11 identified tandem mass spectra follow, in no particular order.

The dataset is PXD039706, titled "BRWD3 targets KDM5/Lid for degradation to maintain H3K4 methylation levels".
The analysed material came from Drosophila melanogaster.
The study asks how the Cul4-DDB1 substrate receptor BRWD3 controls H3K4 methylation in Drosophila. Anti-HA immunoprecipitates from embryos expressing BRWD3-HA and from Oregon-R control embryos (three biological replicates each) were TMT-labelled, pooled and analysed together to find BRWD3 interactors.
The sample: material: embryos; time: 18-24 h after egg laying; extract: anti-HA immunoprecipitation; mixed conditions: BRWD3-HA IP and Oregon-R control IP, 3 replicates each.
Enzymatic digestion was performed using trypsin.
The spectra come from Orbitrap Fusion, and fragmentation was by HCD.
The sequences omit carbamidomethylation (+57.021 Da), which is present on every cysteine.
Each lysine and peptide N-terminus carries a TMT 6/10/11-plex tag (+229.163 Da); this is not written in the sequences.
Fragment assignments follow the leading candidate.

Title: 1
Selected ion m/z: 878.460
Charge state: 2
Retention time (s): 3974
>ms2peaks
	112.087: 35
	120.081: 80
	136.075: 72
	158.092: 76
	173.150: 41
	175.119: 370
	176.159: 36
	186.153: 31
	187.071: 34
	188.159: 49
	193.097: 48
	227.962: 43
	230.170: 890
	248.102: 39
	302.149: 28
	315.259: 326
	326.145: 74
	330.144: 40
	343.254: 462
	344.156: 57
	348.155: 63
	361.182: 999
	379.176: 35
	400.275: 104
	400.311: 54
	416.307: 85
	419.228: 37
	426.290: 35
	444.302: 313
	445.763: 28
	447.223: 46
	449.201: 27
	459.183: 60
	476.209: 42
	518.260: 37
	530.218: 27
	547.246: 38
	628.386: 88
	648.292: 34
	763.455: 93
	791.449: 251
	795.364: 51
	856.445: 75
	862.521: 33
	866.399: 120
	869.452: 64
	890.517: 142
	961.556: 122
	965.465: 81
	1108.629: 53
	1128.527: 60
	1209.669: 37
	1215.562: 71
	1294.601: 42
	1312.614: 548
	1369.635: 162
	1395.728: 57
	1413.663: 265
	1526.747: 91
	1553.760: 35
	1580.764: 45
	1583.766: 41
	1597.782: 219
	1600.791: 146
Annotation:
m/z 175.12: y1 +R
m/z 361.18: y3 +GE
m/z 476.21: y4 +D
m/z 547.25: y5 +A
m/z 648.29: y6 +T
m/z 795.36: y7 +F
m/z 866.40: y8 +A
m/z 965.47: y9 +V
m/z 1128.53: y10 +Y
m/z 1215.56: y11 +S
m/z 1312.61: y12 +P
m/z 1413.66: y13 +T
m/z 343.25: b1 +I
m/z 444.30: b2 +T
m/z 628.39: b4 +PS
m/z 791.45: b5 +Y
m/z 890.52: b6 +V
m/z 961.56: b7 +A
m/z 1108.63: b8 +F
m/z 1209.67: b9 +T
m/z 1395.73: b11 +AD
m/z 158.09: y1-NH3
m/z 344.16: y3-NH3
m/z 459.18: y4-NH3
m/z 530.22: y5-NH3
m/z 1294.60: y12-H2O
m/z 426.29: b2-H2O
m/z 315.26: a1
m/z 416.31: a2
m/z 763.46: a5
m/z 862.52: a6
m/z 869.45: p-H2O++
m/z 187.07: internal AD
m/z 330.14: internal PSY-H2O
m/z 348.16: internal PSY
m/z 419.23: internal VAFT
m/z 447.22: internal PSYV
m/z 449.20: internal TPSY
m/z 518.26: internal PSYVA
m/z 112.09: R-NH3 immonium
m/z 120.08: F immonium
m/z 136.08: Y immonium
m/z 230.17: whole tag
Putative peptide: ITPSYVAFTADGER - 99%
Elemental formula: C76[13C]4H123N18[15N]O25
Theoretical neutral mass: 1754.9042 Da
Matched intensity: 82%

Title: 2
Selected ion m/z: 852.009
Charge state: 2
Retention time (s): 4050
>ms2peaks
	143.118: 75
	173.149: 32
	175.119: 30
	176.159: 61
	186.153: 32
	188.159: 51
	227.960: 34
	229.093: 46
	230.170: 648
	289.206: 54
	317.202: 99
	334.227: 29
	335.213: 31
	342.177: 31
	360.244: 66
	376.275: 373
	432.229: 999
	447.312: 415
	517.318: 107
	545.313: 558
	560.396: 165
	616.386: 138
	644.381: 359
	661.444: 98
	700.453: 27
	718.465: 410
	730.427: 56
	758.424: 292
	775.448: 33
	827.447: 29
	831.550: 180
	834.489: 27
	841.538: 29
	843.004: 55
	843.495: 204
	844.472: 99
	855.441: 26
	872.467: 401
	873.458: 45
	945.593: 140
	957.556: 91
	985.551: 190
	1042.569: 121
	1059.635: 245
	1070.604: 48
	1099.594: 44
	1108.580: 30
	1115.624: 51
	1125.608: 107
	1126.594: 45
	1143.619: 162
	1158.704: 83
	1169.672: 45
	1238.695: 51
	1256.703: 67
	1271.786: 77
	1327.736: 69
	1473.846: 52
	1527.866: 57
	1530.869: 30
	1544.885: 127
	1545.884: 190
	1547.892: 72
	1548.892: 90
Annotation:
m/z 376.28: y1 +K
m/z 447.31: y2 +A
m/z 560.40: y3 +I
m/z 661.44: y4 +T
m/z 718.47: y5 +G
m/z 831.55: y6 +L
m/z 945.59: y7 +N
m/z 1059.64: y8 +N
m/z 1158.70: y9 +V
m/z 1271.79: y10 +L
m/z 317.20: b1 +S
m/z 432.23: b2 +D
m/z 545.31: b3 +L
m/z 644.38: b4 +V
m/z 758.42: b5 +N
m/z 872.47: b6 +N
m/z 985.55: b7 +L
m/z 1042.57: b8 +G
m/z 1143.62: b9 +T
m/z 1256.70: b10 +I
m/z 1327.74: b11 +A
m/z 700.45: y5-H2O
m/z 855.44: b6-NH3
m/z 1125.61: b9-H2O
m/z 1126.59: b9-NH3
m/z 1238.70: b10-H2O
m/z 289.21: a1
m/z 517.32: a3
m/z 616.39: a4
m/z 730.43: a5
m/z 844.47: a6
m/z 957.56: a7
m/z 1115.62: a9
m/z 843.00: p-H2O++
m/z 843.50: p-NH3++
m/z 229.09: internal NN
m/z 342.18: internal NNL
m/z 230.17: whole tag
Putative peptide: SDLVNNLGTIAK - 99%
Elemental formula: C69[13C]8H133N17[15N]2O23
Theoretical neutral mass: 1702.0031 Da
Matched intensity: 84%

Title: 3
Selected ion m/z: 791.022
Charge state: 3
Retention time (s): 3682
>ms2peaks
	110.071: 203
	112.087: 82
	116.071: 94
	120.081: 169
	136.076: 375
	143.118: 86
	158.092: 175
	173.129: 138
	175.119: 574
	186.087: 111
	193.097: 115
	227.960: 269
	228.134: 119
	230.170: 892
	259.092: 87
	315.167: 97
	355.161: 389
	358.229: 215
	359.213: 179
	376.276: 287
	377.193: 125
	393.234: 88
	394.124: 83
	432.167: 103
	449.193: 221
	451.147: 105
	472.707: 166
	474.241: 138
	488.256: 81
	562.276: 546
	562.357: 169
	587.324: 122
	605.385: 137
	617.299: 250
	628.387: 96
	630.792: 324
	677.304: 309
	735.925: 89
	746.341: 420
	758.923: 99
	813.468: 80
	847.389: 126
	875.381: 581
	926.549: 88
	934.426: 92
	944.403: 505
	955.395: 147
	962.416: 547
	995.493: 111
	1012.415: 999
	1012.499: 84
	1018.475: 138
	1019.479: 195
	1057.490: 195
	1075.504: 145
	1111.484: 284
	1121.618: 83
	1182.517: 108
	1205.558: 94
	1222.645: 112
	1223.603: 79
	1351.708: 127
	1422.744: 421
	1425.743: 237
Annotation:
m/z 175.12: y1 +R
m/z 449.19: y4 +GGC
m/z 562.28: y5 +I
m/z 677.30: y6 +D
m/z 955.40: y8 +YD
m/z 1012.42: y9 +G
m/z 1111.48: y10 +V
m/z 1182.52: y11 +A
m/z 359.21: b1 +E
m/z 488.26: b2 +E
m/z 617.30: b3 +E
m/z 746.34: b4 +E
m/z 875.38: b5 +E
m/z 962.42: b6 +S
m/z 1075.50: b7 +L
m/z 158.09: y1-NH3
m/z 432.17: y4-NH3
m/z 944.40: b6-H2O
m/z 1057.49: b7-H2O
m/z 847.39: a5
m/z 934.43: a6
m/z 186.09: internal NA
m/z 228.13: internal LN
m/z 259.09: internal EE
m/z 315.17: internal SLN
m/z 394.12: internal YDD
m/z 451.15: internal GYDD
m/z 112.09: R-NH3 immonium
m/z 136.08: Y immonium
m/z 230.17: whole tag
Putative peptide: EEEEESLNAVGYDDIGGCR - 99%
Elemental formula: C94[13C]4H152N25[15N]O40S
Theoretical neutral mass: 2370.0484 Da
Matched intensity: 61%

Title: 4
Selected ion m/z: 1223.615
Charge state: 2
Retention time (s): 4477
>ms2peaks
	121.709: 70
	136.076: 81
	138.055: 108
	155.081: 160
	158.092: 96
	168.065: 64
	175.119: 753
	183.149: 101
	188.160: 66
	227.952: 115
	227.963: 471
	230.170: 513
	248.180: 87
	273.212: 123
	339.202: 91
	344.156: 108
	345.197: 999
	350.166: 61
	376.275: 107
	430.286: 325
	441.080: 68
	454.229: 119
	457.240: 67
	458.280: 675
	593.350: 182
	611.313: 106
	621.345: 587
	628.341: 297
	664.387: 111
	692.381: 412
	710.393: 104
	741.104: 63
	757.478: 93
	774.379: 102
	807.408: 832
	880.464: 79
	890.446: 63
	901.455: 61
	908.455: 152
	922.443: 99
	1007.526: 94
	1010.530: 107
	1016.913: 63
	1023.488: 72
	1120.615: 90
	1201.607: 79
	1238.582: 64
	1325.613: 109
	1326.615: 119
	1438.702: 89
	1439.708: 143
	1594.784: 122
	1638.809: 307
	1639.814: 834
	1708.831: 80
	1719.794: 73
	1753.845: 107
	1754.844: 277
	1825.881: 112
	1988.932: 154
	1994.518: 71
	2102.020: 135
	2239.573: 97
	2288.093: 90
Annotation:
m/z 175.12: y1 +R
m/z 628.34: y6
m/z 1754.84: y17
m/z 1825.88: y18 +A
m/z 1988.93: y19 +Y
m/z 2102.02: y20 +L
m/z 345.20: b1 +D
m/z 458.28: b2 +L
m/z 621.35: b3 +Y
m/z 692.38: b4 +A
m/z 158.09: y1-NH3
m/z 344.16: y3-NH3
m/z 457.24: y4-NH3
m/z 611.31: y6-NH3
m/z 774.38: y7-NH3
m/z 430.29: a2
m/z 593.35: a3
m/z 664.39: a4
m/z 155.08: internal PG
m/z 339.20: internal PGIA
m/z 454.23: internal PGIAD
m/z 136.08: Y immonium
m/z 230.17: whole tag
Putative peptide: DLYANSVLSGGTTM[Oxidation]YPGIADR - 90%
Elemental formula: C103[13C]4H169N26[15N]O36S
Theoretical neutral mass: 2445.2049 Da
Matched intensity: 53%

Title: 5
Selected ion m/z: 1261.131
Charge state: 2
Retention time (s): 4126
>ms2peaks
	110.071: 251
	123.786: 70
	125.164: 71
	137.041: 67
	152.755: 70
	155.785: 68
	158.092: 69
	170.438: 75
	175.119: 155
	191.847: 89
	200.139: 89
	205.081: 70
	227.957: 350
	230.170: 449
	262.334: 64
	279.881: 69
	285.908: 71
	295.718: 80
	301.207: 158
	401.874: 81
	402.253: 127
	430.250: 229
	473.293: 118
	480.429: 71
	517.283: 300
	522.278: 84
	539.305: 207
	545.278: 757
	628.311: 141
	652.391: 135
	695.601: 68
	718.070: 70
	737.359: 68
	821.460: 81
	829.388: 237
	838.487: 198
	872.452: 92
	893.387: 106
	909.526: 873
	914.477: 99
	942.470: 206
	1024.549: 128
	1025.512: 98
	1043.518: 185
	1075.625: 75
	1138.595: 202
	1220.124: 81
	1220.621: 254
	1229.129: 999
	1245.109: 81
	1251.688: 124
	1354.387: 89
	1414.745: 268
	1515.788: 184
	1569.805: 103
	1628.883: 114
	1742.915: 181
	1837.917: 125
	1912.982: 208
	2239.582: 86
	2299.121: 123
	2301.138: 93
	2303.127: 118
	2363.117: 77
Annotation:
m/z 175.12: y1 +R
m/z 539.31: y4 +HNL
m/z 652.39: y5 +L
m/z 838.49: y7 +SV
m/z 909.53: y8 +A
m/z 1024.55: y9 +D
m/z 1138.60: y10 +N
m/z 1251.69: y11 +L
m/z 1414.75: y12 +Y
m/z 1515.79: y13 +T
m/z 1628.88: y14 +L
m/z 1742.92: y15 +N
m/z 301.21: b1 +A
m/z 430.25: b2 +E
m/z 545.28: b3 +D
m/z 893.39: b6 +M[Oxidation]SN
m/z 158.09: y1-NH3
m/z 522.28: y4-NH3
m/z 821.46: y7-NH3
m/z 1912.98: y17-CH4SO
m/z 628.31: b4-CH4SO
m/z 829.39: b6-CH4SO
m/z 942.47: b7-CH4SO
m/z 1043.52: b8-CH4SO
m/z 517.28: a3
m/z 1229.13: p-CH4SO++
m/z 110.07: H immonium
m/z 230.17: whole tag
Putative peptide: AEDM[Oxidation]SNLTYLNDASVLHNLR - 99%
Elemental formula: C104[13C]4H174N29[15N]O37S
Theoretical neutral mass: 2520.2481 Da
Matched intensity: 67%

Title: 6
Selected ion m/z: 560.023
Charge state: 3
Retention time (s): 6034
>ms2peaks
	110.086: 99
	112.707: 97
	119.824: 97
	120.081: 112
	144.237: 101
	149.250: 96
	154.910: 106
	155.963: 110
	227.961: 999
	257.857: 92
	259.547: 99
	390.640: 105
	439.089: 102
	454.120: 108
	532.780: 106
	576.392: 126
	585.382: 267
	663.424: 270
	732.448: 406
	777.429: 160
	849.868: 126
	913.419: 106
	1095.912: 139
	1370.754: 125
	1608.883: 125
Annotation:
m/z 576.39: y3 +SLK
m/z 663.42: y4 +S
m/z 585.38: b3 +ILE
m/z 732.45: b4 +F
m/z 120.08: F immonium
Putative peptide: ILEFIAVSSLK - 90%
Elemental formula: C74[13C]8H138N14[15N]2O20
Theoretical neutral mass: 1677.0482 Da
Matched intensity: 28%

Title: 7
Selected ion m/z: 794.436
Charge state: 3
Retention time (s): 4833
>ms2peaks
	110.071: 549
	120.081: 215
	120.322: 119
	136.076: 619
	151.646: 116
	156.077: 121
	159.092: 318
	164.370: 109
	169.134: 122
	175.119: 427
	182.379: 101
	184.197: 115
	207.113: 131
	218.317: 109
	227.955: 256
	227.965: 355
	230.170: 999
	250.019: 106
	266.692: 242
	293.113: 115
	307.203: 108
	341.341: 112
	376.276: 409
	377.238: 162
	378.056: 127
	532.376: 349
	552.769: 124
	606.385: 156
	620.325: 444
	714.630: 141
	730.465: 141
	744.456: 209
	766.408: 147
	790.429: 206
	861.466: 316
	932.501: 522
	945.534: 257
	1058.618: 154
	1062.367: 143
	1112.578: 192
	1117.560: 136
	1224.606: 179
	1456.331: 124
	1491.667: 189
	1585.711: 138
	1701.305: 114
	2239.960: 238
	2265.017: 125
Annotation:
m/z 175.12: y1 +R
m/z 532.38: y2 +K
m/z 266.69: y2++
m/z 744.46: y4 +PD
m/z 945.53: y6 +SN
m/z 1058.62: y7 +L
m/z 377.24: b1 +F
m/z 620.33: b3 +QD
m/z 790.43: b5 +LG
m/z 861.47: b6 +A
m/z 932.50: b7 +A
m/z 1224.61: b9 +YE
m/z 120.08: F immonium
m/z 136.08: Y immonium
m/z 230.17: whole tag
Putative peptide: FQDLGAAYEVLSNPDKR - 99%
Elemental formula: C101[13C]8H171N25[15N]2O32
Theoretical neutral mass: 2380.2793 Da
Matched intensity: 49%

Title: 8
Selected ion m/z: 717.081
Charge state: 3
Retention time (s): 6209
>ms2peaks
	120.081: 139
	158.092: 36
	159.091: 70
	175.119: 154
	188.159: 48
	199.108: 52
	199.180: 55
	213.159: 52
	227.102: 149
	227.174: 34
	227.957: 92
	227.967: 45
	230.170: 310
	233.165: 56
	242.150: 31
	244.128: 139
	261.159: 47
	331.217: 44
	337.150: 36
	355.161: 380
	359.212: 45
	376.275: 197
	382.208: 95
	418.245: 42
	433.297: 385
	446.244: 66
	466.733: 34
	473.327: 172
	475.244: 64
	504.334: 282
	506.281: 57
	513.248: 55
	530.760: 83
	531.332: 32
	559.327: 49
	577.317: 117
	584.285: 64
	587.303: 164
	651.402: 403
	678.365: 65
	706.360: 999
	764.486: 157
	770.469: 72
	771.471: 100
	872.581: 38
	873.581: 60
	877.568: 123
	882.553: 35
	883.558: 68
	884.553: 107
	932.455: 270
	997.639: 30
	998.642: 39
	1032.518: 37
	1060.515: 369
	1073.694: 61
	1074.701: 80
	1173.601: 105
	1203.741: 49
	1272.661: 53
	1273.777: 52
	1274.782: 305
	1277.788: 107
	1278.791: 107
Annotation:
m/z 376.28: y1 +K
m/z 433.30: y2 +G
m/z 504.33: y3 +A
m/z 651.40: y4 +F
m/z 764.49: y5 +I
m/z 877.57: y6 +L
m/z 506.28: b2 +FE
m/z 577.32: b3 +A
m/z 706.36: b4 +E
m/z 932.46: b6 +PE
m/z 1060.52: b7 +Q
m/z 1173.60: b8 +L
m/z 1272.66: b9 +V
m/z 678.37: a4
m/z 1032.52: a7
m/z 199.11: internal EP-CO
m/z 199.18: internal LI-CO
m/z 213.16: internal LV
m/z 227.10: internal EP
m/z 227.17: internal LI
m/z 233.17: internal IF-CO
m/z 242.15: internal QL
m/z 261.16: internal IF
m/z 337.15: internal PEQ-H2O
m/z 355.16: internal PEQ
m/z 120.08: F immonium
m/z 230.17: whole tag
Putative peptide: FEAEPEQLVLIFAGK - 99%
Elemental formula: C96[13C]8H163N19[15N]2O27
Theoretical neutral mass: 2148.2236 Da
Matched intensity: 63%

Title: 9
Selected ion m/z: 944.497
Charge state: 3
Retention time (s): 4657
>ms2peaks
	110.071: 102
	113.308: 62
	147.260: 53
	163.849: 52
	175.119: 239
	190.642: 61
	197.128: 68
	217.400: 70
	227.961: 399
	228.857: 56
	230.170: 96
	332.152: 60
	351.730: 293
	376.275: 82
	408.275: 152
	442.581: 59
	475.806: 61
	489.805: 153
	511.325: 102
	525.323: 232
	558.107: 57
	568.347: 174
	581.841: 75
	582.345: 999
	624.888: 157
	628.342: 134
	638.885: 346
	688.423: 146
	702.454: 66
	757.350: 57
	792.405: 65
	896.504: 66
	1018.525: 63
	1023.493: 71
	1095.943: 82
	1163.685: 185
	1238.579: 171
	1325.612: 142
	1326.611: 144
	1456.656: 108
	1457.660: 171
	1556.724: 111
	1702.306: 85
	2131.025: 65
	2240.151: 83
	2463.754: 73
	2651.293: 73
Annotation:
m/z 175.12: y1 +R
m/z 628.34: y6
m/z 1023.49: y9 +TMY
m/z 1238.58: y12 +GGT
m/z 1325.61: y13 +S
m/z 1456.66: y14 +M
m/z 702.45: b2 +KD
m/z 351.73: b2++
m/z 408.28: b3++ +L
m/z 489.81: b4++ +Y
m/z 525.32: b5++ +A
m/z 1163.69: b6 +N
m/z 582.35: b6++
m/z 638.89: b7++ +I
m/z 688.42: b8++ +V
m/z 230.17: whole tag
m/z 1326.61: y13 M+1
m/z 1457.66: y14 M+1
Putative peptide: KDLYANIVMSGGTTMYPGIADR - 99%
Elemental formula: C119[13C]8H205N29[15N]2O37S2
Theoretical neutral mass: 2830.4763 Da
Matched intensity: 60%

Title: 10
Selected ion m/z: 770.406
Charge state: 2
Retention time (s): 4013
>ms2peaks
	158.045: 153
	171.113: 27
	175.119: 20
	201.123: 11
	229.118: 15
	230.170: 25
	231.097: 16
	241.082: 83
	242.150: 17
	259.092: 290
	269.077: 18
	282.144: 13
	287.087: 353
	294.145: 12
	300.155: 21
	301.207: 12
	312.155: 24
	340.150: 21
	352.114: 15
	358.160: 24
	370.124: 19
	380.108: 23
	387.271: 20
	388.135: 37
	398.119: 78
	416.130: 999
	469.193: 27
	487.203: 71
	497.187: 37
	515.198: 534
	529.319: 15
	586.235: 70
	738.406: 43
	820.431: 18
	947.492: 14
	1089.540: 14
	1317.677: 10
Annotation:
m/z 175.12: y1 +R
m/z 387.27: y3 +LV
m/z 301.21: b1 +A
m/z 529.32: b3 +LD
m/z 947.49: y8-CH4SO
m/z 1089.54: b8-CH4SO
m/z 738.41: p-CH4SO++
m/z 230.17: whole tag
Putative peptide: ALDTM[Oxidation]NFDLVR - 90%
Elemental formula: C64[13C]4H111N16[15N]O21S
Theoretical neutral mass: 1538.7966 Da
Matched intensity: 5%

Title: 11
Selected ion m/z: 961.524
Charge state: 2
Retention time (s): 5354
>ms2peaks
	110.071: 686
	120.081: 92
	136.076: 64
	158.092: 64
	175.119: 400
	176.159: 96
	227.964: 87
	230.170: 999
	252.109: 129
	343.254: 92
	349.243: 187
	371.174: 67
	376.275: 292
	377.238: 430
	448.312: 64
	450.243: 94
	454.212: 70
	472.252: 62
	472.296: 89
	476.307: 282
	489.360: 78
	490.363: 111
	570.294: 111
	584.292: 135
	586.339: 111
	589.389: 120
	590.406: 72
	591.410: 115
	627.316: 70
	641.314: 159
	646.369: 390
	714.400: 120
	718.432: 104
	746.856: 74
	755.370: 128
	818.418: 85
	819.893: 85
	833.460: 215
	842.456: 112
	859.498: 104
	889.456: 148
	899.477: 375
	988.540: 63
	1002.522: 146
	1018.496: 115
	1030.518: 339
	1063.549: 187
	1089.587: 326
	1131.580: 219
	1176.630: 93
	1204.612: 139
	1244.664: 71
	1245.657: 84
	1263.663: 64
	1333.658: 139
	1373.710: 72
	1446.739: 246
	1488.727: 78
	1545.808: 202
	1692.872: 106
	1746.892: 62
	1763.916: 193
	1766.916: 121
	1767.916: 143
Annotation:
m/z 175.12: y1 +R
m/z 859.50: y8
m/z 988.54: y9 +E
m/z 1089.59: y10 +T
m/z 1204.61: y11 +D
m/z 1333.66: y12 +E
m/z 1446.74: y13 +L
m/z 1545.81: y14 +V
m/z 377.24: b1 +F
m/z 476.31: b2 +V
m/z 589.39: b3 +L
m/z 718.43: b4 +E
m/z 833.46: b5 +D
m/z 1063.55: b7 +TE
m/z 1176.63: b8 +L
m/z 1263.66: b9 +S
m/z 158.09: y1-NH3
m/z 472.25: y4-NH3
m/z 1245.66: b9-H2O
m/z 349.24: a1
m/z 448.31: a2
m/z 120.08: F immonium
m/z 230.17: whole tag
Putative peptide: FVLEDTELSVANSLR - 99%
Elemental formula: C82[13C]4H141N20[15N]O28
Theoretical neutral mass: 1921.0359 Da
Matched intensity: 44%